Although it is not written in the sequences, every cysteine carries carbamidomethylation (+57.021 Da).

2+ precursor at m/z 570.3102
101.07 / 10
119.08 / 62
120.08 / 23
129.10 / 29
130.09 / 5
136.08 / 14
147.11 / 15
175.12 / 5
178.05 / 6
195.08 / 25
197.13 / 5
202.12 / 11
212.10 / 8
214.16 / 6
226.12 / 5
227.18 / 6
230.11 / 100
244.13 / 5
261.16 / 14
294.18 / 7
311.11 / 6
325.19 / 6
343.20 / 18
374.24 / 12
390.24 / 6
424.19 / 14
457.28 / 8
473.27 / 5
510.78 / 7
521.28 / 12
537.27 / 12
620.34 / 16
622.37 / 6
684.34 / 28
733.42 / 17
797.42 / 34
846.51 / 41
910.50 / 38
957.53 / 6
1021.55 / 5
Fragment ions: 101.07 [imm(Q)]; 129.10 [y(1)-H2O]; 130.09 [y(1)-NH3]; 136.08 [imm(Y)]; 147.11 [y(1)]; 202.12 [a(2)]; 212.10 [b(2)-H2O]; 227.18 [LL internal]; 230.11 [b(2)]; 244.13 [y(2)-NH3]; 261.16 [y(2)]; 311.11 [YM(ox) internal]; 325.19 [b(3)-H2O]; 343.20 [b(3)]; 374.24 [y(3)]; 390.24 [LLY internal]; 424.19 [LYM(ox) internal]; 457.28 [y(4)-CH4SO]; 521.28 [y(4)]; 537.27 [LLYM(ox) internal]; 620.34 [y(5)-CH4SO]; 684.34 [y(5)]; 733.42 [y(6)-CH4SO]; 797.42 [y(6)]; 846.51 [y(7)-CH4SO]; 910.50 [y(7)]; 1021.55 [y(8)-NH3]
Possible identities:
  TQLLYM(ox)LNK (very strong, 99%)
Chemical formula: C51H86N12O15S
Order not fixed by the main ion series: T1-Q2

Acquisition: This one is from Saccharomyces cerevisiae. Sample details: material: mitochondria. Cleavage enzyme: trypsin. MS instrument: Orbitrap Exploris 480.